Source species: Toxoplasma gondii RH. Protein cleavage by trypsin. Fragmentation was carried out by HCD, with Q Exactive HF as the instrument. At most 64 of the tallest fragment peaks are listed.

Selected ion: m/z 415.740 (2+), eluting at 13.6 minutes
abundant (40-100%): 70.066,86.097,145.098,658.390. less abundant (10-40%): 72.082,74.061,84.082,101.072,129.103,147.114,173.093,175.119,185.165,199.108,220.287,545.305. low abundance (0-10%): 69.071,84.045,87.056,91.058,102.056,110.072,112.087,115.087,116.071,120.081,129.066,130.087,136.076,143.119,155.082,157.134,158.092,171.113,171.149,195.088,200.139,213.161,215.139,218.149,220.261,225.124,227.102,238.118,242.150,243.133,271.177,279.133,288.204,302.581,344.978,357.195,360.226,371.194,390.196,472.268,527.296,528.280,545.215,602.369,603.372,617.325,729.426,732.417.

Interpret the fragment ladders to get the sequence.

The neutral mass of the precursor (m/z 415.740, 2+) is 829.465 Da.

Here is the y series, read from the C-terminus and starting from water plus a proton (19.018):
y1 175.119: +156.101 = R
y2 288.204: +113.085 = L/I
y4 545.305: +257.101 = a gap, perhaps A + W, or C(+57.02) + P, or E + Q
y5 658.390: +113.085 = L/I
y6 729.426: +71.036 = A
MH+ minus the last y ion: 101.05 = T

Putting the steps together: TAL<257.101>LR. This is not a full sequence. Leu and Ile weigh the same, so both are written L.

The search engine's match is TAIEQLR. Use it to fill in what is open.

EQ weighs 257.101, for the gap of 257.101.
Its calculated mass is 829.466 Da, and the precursor gives 829.465.

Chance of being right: 0.98
Annotation: 175.119 = y1 | 288.204 = y2 | 545.305 = y4 | 658.390 = y5 | 729.426 = y6 | 173.093 = b2 | 158.092 = y1-17 | 271.177 = y2-17 | 527.296 = y4-18 | 528.280 = y4-17 | 155.082 = b2-18 | 74.061 = a1 | 145.098 = a2 | 215.139 = int. IE-28 | 225.124 = int. IE-18 | 242.150 = int. QL | 243.133 = int. IE | 371.194 = int. IEQ | 84.045 = immonium E-18 | 86.097 = immonium L/I | 101.072 = immonium Q | 102.056 = immonium E | 112.087 = immonium R-17